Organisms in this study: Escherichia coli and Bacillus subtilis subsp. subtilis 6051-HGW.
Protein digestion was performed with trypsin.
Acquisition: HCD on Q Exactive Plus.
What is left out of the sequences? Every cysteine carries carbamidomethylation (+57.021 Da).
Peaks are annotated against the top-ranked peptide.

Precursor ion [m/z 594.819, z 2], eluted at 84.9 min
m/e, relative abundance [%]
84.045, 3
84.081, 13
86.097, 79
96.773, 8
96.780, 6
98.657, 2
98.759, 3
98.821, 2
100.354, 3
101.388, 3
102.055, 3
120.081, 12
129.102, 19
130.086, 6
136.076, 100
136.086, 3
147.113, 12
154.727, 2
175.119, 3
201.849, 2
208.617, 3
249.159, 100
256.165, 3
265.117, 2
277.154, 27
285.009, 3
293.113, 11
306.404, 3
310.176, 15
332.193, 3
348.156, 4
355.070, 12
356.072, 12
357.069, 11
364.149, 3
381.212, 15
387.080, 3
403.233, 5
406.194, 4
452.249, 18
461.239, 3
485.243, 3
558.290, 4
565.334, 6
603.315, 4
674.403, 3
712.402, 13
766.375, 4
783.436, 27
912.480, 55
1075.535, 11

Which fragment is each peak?
y1 +K (147.113), y2 +Y (310.176), y3 +A (381.212), y4 +A (452.249), y5 +L (565.334), y6 +F (712.402), y7 +A (783.436), y8 +E (912.480), y9 +Y (1075.535), b2 +LY (277.154), b3 +E (406.194), y1-H2O (129.102), y1-NH3 (130.086), a2 (249.159), internal-LAA (256.165), internal-YE-CO (265.117), internal-YE (293.113), internal-EAF (348.156), internal-YEA (364.149), internal-AFLA (403.233), internal-EAFL (461.239), imm E-H2O (84.045), imm K-NH3 (84.081), imm L/I (86.097), imm E (102.055), imm F (120.081), imm Y (136.076)

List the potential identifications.
LYEAFLAAYK, probability 99%

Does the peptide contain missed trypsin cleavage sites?
Missed sites: 0.

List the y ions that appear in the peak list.
y1, y2, y3, y4, y5, y6, y7, y8 and y9.

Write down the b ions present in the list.
b2 and b3.

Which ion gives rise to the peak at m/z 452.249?
The peak at m/z 452.249 comes from y4, that is, the last 4 residues (AAYK), charge 1+.